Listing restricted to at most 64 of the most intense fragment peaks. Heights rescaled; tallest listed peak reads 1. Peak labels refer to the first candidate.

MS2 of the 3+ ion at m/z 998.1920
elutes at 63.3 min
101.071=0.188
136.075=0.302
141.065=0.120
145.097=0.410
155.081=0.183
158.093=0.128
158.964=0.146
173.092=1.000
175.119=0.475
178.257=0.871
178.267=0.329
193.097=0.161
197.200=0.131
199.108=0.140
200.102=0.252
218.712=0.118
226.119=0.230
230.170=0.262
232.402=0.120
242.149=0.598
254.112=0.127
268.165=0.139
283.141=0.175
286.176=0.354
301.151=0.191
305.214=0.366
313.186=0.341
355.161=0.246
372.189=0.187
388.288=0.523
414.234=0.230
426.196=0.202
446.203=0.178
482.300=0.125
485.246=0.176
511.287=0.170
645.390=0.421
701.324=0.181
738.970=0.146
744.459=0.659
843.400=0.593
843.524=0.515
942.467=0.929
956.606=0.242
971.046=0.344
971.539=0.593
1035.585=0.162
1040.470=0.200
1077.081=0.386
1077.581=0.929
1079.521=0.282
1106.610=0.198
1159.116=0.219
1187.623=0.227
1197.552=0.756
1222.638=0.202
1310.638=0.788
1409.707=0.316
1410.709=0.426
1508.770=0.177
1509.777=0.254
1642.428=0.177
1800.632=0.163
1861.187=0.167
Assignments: y1 = 175.119, y3 = 485.246, y5 = 701.324, y7 = 843.400, y8 = 942.467, b2 = 173.092, b3 = 286.176, b4 = 414.234, b24++ = 1409.707, y1-NH3 = 158.093, y9-NH3 = 1040.470, y11-CH4SO = 1197.552, y12-CH4SO = 1310.638, y14-CH4SO = 1508.770, b2-H2O = 155.081, b3-H2O = 268.165, a2 = 145.097, AAG internal = 200.102, VAA internal = 242.149, AIQ internal = 313.186, PDK(+304.21) internal = 645.390, PDK(+304.21)V internal = 744.459, PDK(+304.21)VV internal = 843.524, PDK(+304.21)VVI internal = 956.606, immonium Q = 101.071, immonium Y = 136.075, cleaved tag = 305.214, y14-CH4SO 13C = 1509.777
Interpretation: TAIQAAGYPDK(+304.21)VVIGM(+15.99)DVAASEFYR (favoured, 80%); TAIQAAGYP(+15.99)DK(+304.21)VVIGMDVAASEFYR (outside chance, 5%)
The peaks do not settle the modification site.
Organism: Mus musculus

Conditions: Taxon: Mus musculus. Sample conditions: material: heart. Peptides were generated by digestion with trypsin. Instrument = Orbitrap Fusion Lumos; fragmentation = HCD.